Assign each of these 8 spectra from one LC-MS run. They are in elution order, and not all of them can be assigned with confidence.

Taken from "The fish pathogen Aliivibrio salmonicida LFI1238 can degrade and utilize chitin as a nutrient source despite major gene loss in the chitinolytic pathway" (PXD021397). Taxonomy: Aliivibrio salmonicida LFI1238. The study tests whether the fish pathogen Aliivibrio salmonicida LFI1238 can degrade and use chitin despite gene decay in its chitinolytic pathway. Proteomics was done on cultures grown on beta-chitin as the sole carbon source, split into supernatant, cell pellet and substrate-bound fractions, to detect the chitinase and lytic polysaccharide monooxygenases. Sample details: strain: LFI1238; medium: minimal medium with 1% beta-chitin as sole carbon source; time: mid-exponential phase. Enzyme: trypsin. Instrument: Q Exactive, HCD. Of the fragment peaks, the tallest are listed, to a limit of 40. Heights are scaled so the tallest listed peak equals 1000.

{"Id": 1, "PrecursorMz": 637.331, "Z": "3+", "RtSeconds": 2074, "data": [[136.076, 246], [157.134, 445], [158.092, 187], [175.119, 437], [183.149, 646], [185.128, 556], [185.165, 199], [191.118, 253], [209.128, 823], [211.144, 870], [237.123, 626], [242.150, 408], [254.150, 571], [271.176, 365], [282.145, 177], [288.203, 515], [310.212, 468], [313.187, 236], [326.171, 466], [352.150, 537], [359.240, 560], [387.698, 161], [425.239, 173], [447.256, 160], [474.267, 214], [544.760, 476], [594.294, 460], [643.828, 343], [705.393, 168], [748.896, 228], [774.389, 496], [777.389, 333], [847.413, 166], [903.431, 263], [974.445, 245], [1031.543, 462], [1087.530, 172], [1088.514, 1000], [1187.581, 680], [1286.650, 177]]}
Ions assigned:
175.119,y1 +R
359.240,y3 +IA
474.267,y4 +D
774.389,y6 +HY
387.698,y6++
903.431,y7 +E
1088.514,y9 +GQ
544.760,y9++
1187.581,y10 +V
594.294,y10++
1286.650,y11 +V
643.828,y11++
748.896,y13++ +PL
282.145,b2-NH3
705.393,b6-H2O
158.092,a1
271.176,a2
157.134,int. IA-CO
183.149,int. PL-CO
185.128,int. IA
211.144,int. PL
310.212,int. PLV
326.171,int. LDP
425.239,int. DPLV
136.076,immonium Y
Top candidate: [+57.0215]-QLDPLVVGQEHYDIAR - doubtful, 35% or QLD[+57.0215]PLVVGQEHYDIAR - doubtful, 20%

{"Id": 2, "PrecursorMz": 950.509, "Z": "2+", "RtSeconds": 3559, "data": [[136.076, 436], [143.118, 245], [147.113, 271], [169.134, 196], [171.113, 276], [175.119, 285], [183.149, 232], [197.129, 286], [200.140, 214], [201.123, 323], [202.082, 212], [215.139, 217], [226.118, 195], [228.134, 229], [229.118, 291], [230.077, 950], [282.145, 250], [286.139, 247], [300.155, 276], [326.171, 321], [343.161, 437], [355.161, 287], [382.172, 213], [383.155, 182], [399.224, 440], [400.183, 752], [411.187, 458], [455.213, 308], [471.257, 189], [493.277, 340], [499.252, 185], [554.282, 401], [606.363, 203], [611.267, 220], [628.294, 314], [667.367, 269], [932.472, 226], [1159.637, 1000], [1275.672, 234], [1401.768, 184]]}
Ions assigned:
147.113,y1 +K
493.277,y4 +FAQ
606.363,y5 +I
1159.637,y10
1401.768,y12 +EI
230.077,b2 +[+57.0215]-GD
343.161,b3 +L
400.183,b4 +G
499.252,b5 +V
628.294,b6 +E
382.172,b4-H2O
202.082,a2
471.257,a5
286.139,int. DLG
326.171,int. PVE
399.224,int. LGVE
455.213,int. PVEE
554.282,int. PVEEV
667.367,int. PVEEVI
Top candidate: [+57.0215]-GDLGVEIPVEEVIFAQK - tentative, 60% or GD[+57.0215]LGVEIPVEEVIFAQK - doubtful, 10%

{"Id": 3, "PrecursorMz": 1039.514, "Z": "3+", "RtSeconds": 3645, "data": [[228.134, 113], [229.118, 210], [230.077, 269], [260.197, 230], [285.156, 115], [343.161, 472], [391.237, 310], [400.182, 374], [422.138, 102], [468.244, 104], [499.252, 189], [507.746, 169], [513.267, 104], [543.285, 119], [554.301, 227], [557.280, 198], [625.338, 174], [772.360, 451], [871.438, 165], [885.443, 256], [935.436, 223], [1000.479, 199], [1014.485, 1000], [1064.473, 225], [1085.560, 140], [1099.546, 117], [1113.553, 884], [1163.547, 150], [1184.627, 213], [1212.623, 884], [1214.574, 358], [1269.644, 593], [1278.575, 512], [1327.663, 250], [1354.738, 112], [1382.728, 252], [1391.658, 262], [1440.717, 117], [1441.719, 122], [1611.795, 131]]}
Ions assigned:
260.197,y2 +LK
391.237,y3 +M
554.301,y4 +Y
625.338,y5 +A
935.436,y7 +YM[+15.9949]
1064.473,y8 +E
1163.547,y9 +V
1278.575,y10 +D
1391.658,y11 +I
543.285,b5
772.360,b7 +ND
885.443,b8 +I
1014.485,b9 +E
507.746,b9++
1113.553,b10 +V
557.280,b10++
1212.623,b11 +V
1269.644,b12 +G
1382.728,b13 +I
1611.795,b15 +ND
871.438,y7-CH4SO
1000.479,y8-CH4SO
1099.546,y9-CH4SO
1214.574,y10-CH4SO
1327.663,y11-CH4SO
1085.560,a10
1184.627,a11
1354.738,a13
228.134,int. IN
229.118,int. VE
230.077,int. ND
285.156,int. GIN
343.161,int. NDI
400.182,int. GIND
Top candidate: ASVERNDIEVVGINDLIDVEYM[+15.9949]AYMLK picked at isotope +1 - fairly confident, 95%
PTMs: oxidation on M22; Formula: C136H219N33O46S2

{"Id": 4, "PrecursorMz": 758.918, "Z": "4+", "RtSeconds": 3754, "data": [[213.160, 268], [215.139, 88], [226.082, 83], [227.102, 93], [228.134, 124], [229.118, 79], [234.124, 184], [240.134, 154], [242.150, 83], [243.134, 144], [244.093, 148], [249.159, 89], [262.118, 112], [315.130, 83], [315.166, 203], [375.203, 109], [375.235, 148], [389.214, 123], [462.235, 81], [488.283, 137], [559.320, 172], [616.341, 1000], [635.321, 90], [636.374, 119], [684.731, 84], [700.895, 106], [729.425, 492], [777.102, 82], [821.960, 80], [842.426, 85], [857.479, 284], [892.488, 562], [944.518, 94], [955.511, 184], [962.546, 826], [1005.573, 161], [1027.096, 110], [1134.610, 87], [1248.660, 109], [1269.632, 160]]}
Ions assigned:
375.235,y3 +ISR
636.374,y11++
700.895,y12++ +E
821.960,y14++ +EL
857.479,y15++ +A
962.546,y17++ +PI
684.731,y18+++ +K
944.518,y24+++
315.166,b3 +SLN
462.235,b4 +F
375.203,int. LNF
Top candidate: SLNFLEFEKPIAELEAKIEALRDISR picked at isotope +1 - fairly confident, 90%
PTMs: none; Formula: C137H223N35O42

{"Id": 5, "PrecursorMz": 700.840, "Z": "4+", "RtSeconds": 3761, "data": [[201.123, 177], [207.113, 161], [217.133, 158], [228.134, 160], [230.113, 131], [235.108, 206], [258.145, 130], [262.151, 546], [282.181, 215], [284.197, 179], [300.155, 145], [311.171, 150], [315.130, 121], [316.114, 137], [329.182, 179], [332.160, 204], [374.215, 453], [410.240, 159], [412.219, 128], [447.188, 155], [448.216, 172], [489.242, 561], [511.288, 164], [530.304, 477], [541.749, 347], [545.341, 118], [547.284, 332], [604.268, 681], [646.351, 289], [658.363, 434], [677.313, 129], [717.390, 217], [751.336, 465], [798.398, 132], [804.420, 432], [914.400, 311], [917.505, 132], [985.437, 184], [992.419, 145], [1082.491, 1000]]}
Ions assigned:
374.215,y3 +AQR
489.242,y4 +D
604.268,y5 +N[+0.9840]
751.336,y6 +F
914.400,y7 +Y
985.437,y8 +A
1082.491,y9 +P
541.749,y9++
677.313,b6
992.419,b9 +GEE
201.123,int. VT
207.113,int. AY-CO
228.134,int. GAV
230.113,int. TGA
235.108,int. AY
258.145,int. VTG
300.155,int. LGE
315.130,int. DAQ
316.114,int. AED
329.182,int. VTGA
332.160,int. PAY
Top candidate: TAEDFLGEEVTGAVVTVPAYFN[+0.9840]DAQR - fairly confident, 90%
PTMs: deamidation on N22; Formula: C124H186N30O44

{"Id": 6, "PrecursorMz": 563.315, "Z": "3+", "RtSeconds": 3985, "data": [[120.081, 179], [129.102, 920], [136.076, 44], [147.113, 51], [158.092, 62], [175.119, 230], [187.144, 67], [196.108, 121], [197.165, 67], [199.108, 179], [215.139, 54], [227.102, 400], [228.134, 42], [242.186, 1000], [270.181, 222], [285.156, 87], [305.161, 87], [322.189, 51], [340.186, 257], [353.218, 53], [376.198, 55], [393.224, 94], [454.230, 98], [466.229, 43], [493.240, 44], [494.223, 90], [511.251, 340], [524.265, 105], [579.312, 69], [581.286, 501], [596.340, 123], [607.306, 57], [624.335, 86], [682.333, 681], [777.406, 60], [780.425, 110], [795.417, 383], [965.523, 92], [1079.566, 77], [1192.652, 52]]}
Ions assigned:
175.119,y1 +R
322.189,y2 +F
393.224,y3 +A
524.265,y4 +M
581.286,y5 +G
682.333,y6 +T
795.417,y7 +L
965.523,y9 +GL
1079.566,y10 +N
1192.652,y11 +L
270.181,b2 +[+57.0215]-VI
780.425,b7
158.092,y1-NH3
305.161,y2-NH3
376.198,y3-NH3
777.406,y7-H2O
129.102,a1
242.186,a2
187.144,int. LT-CO
199.108,int. PE-CO
215.139,int. LT
227.102,int. PE
228.134,int. LN
285.156,int. LNG
340.186,int. IPE
454.230,int. PELN
511.251,int. PELNG
624.335,int. PELNGL
120.081,immonium F
Top candidate: [+57.0215]-VIPELNGLLTGMAFR - doubtful, 35%

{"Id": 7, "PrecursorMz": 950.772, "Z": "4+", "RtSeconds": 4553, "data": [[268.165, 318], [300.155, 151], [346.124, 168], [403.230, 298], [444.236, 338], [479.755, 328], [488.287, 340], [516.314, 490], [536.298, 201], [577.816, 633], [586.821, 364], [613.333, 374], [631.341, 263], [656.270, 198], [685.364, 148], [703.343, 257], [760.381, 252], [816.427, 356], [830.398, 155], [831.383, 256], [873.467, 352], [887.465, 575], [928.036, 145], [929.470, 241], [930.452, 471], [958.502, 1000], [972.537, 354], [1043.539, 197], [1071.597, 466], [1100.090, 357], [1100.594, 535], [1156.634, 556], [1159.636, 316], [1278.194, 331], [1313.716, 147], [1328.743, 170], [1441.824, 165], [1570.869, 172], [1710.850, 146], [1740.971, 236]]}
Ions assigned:
403.230,y4
516.314,y5 +L
631.341,y6 +D
760.381,y7 +E
873.467,y8 +L
972.537,y9 +V
1328.743,y12 +EKV
1441.824,y13 +L
1570.869,y14 +E
1740.971,y16 +GL
1100.090,y20++
1156.634,y21++ +I
1278.194,y24++ +GSV
1313.716,y25++ +A
703.343,b6
816.427,b7 +I
887.465,b8 +A
444.236,b8++
958.502,b9 +A
479.755,b9++
536.298,b10++ +L
586.821,b11++ +T
613.333,y6-H2O
577.816,b11-H2O++
685.364,b14-H2O++
300.155,int. DIA
346.124,int. SEE
1100.594,y20++ isotope
Top candidate: KAM[+15.9949]LQDIAALTAGSVISEEIGLELEKVVLEDLGQAK picked at isotope +2 - confident, 99%
PTMs: oxidation on M3; Formula: C166H285N41O57S

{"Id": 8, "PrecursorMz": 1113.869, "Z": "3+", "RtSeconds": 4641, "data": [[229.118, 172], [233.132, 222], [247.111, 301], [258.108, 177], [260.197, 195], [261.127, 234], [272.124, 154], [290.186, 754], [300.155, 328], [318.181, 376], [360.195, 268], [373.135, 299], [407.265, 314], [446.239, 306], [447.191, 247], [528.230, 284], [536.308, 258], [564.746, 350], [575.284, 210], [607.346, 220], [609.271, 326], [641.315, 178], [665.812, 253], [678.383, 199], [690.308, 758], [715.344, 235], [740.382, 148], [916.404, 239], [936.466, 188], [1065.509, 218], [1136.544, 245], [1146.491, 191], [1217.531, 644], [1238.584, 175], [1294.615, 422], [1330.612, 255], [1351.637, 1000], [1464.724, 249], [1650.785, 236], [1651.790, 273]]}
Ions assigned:
260.197,y2 +IK
407.265,y3 +F
536.308,y4 +E
607.346,y5 +A
678.383,y6 +A
936.466,y8 +EE
1065.509,y9 +E
1136.544,y10 +A
1294.615,y12 +GT
1351.637,y13 +G
1464.724,y14 +I
1650.785,y16 +GE
318.181,b2 +[+57.0215]-LF
446.239,b3 +Q
575.284,b4 +E
690.308,b5 +D
916.404,b7 +PE
1146.491,b9 +TE
1217.531,b10 +A
1330.612,b11 +I
290.186,a2
233.132,int. M[+15.9949]I-CO
247.111,int. VM[+15.9949]
258.108,int. QE
261.127,int. M[+15.9949]I
272.124,int. EAA
300.155,int. IGE
360.195,int. IVM[+15.9949]
373.135,int. QED
447.191,int. M[+15.9949]IGE
528.230,int. PETEA
641.315,int. PETEAI
1651.790,y16 isotope
Top candidate: [+57.0215]-LFQEDPETEAIVM[+15.9949]IGEIGGTAEEEAAEFIK - leaning, 75%